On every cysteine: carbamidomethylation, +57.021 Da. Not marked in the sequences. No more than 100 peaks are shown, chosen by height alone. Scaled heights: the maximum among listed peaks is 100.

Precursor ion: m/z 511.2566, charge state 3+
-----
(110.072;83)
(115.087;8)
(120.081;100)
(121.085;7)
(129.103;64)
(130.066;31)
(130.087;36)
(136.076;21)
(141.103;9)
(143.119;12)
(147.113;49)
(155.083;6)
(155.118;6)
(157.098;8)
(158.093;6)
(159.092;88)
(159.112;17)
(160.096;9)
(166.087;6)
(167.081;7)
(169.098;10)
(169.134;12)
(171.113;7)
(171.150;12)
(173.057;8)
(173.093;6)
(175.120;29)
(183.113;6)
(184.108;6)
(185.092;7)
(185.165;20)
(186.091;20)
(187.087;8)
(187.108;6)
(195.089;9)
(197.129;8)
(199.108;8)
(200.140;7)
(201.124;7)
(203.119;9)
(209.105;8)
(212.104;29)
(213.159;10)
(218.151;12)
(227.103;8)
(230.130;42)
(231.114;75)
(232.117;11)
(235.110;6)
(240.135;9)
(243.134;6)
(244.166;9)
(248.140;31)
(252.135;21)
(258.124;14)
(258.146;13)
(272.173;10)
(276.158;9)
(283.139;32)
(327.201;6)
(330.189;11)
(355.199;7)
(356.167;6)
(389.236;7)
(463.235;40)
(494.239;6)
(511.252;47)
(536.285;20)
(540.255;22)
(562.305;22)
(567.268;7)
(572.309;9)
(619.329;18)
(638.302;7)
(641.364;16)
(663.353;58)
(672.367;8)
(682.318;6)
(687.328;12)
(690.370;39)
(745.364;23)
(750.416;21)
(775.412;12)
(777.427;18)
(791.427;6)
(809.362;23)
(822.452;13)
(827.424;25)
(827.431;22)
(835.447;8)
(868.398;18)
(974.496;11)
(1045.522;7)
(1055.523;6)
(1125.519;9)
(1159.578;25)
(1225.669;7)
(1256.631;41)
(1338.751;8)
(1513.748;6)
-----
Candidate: QFPNAFHATELEK (99%)
PTMs: none | Molecular formula: C70H102N18O21 | Calculated monoisotopic mass: 1530.7467 Da | Matched intensity: 39% | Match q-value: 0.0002 | From protein: Streptothricin hydrolase (sttH1, A0ABY3YRW1) | Location: 108-120 | Precursor neutral mass: 1530.748 Da | Order not shown by the fragments: Q1-F2, T9-E10
Assignments: 147.113 (y_1), 276.158 (y_2), 389.236 (y_3), 619.329 (y_5), 690.370 (y_6), 827.424 (y_7), 974.496 (y_8), 1045.522 (y_9), 1159.578 (y_10), 1256.631 (y_11), 129.103 (y_1-H2O), 130.087 (y_1-NH3), 258.146 (y_2-H2O), 130.066 (y_2-NH3 2+), 672.367 (y_6-H2O), 258.124 (b_2-H2O), 356.167 (b_3-NH3), 540.255 (b_5-H2O), 687.328 (b_6-H2O), 1125.519 (b_10-H2O), 248.140 (a_2), 283.139 (internal PNA), 567.268 (internal PNAFH), 638.302 (internal PNAFHA), 110.072 (H immonium), 120.081 (F immonium), 121.085 (F immonium 13C)

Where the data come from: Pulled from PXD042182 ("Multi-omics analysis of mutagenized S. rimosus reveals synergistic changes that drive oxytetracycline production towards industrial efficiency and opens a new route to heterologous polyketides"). Species of origin: Streptomyces rimosus subsp. rimosus. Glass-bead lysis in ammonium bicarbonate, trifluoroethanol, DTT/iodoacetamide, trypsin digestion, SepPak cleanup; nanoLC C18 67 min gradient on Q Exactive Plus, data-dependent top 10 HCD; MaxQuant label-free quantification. Experimental condition: material: cells. enzyme=trypsin. Peaks come from MaxQuant's processed lists, in which most multiply charged fragments are given as 1+.